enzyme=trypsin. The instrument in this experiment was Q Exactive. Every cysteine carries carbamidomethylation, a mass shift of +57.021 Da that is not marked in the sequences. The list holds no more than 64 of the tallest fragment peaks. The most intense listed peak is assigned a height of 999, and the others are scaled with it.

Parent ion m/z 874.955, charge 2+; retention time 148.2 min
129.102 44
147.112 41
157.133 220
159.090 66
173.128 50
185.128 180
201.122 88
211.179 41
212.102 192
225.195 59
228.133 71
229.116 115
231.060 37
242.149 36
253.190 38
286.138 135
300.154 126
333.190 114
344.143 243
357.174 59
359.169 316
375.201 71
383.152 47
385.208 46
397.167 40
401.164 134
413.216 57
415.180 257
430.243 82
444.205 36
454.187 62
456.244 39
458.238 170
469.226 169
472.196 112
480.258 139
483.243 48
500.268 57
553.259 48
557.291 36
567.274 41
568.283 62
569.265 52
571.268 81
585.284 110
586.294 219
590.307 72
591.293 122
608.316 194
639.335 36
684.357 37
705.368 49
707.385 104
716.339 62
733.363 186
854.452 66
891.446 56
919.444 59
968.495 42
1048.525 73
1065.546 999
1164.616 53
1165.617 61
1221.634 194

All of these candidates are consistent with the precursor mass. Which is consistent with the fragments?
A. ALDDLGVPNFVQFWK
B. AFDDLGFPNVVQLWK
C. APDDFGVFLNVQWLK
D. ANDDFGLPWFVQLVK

Candidate A, ALDDLGVPNFVQFWK.

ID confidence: confident
Fragment matches: 129.102 -> y1-H2O, 147.112 -> y1, 157.133 -> a2, 159.090 -> imm(W), 185.128 -> b2, 201.122 -> internal LD-CO, 212.102 -> internal PN, 228.133 -> internal VQ, 229.116 -> internal LD, 231.060 -> internal DD, 286.138 -> internal DLG, 300.154 -> b3, 333.190 -> y2, 344.143 -> internal LDD, 359.169 -> internal PNF, 375.201 -> internal FVQ, 385.208 -> internal DLGV, 397.167 -> b4-H2O, 401.164 -> internal DDLG, 415.180 -> b4, 458.238 -> internal VPNF, 480.258 -> y3, 557.291 -> a6, 567.274 -> b6-H2O, 585.284 -> b6, 586.294 -> internal PNFVQ, 590.307 -> y4-H2O, 591.293 -> y4-NH3, 608.316 -> y4, 684.357 -> b7, 707.385 -> y5, 733.363 -> internal PNFVQF, 854.452 -> y6, 968.495 -> y7, 1048.525 -> y8-NH3, 1065.546 -> y8, 1164.616 -> y9, 1165.617 -> y9 isotope, 1221.634 -> y10